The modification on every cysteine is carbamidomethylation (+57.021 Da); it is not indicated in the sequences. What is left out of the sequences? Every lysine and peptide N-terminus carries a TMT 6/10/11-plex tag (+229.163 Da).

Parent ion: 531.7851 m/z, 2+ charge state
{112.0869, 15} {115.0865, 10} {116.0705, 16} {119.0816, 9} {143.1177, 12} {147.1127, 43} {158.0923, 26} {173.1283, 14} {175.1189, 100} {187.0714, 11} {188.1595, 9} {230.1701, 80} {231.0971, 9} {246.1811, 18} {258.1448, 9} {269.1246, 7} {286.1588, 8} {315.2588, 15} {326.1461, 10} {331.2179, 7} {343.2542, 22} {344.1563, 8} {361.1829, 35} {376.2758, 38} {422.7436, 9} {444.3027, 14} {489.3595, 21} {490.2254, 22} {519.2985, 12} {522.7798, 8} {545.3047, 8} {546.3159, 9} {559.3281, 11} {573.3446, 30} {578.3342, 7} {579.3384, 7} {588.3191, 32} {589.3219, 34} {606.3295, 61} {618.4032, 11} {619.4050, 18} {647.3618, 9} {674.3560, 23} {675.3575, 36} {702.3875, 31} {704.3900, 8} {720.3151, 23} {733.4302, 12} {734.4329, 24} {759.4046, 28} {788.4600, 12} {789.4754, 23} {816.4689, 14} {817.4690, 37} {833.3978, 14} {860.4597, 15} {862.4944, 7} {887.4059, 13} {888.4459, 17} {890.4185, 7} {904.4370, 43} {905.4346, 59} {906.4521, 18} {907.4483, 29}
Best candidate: LTEEGER 0.98
Elemental formula: C41[13C]4H76N11[15N]O17
Intensity explained: 36%
Protein match: Gem-associated protein 5 (GEMIN5, Q8TEQ6)
Ions assigned: imm. R-NH3 at 112.09, y(1)-NH3 at 158.09, y(1) at 175.12, intact tag at 230.17, a(1) at 315.26, b(1) at 343.25, y(3)-NH3 at 344.16, y(3) at 361.18, b(2) at 444.30, y(4) at 490.23, parent-H2O²⁺ at 522.78, b(3) at 573.34, b(4) at 702.39, y(6) at 720.32, b(5) at 759.40, a(6) at 860.46, b(6) at 888.45

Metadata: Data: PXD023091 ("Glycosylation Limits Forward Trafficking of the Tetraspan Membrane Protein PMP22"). The biological material was derived from Homo sapiens. Experimental condition: strain: HEK293; material: cell lysate; treatment: anti-myc co-immunoprecipitation (PMP22 bait); extract: anti-myc immunoprecipitate; method: TMT 6-plex, MudPIT LC-MS/MS. enzyme=trypsin. The fragments were produced by HCD.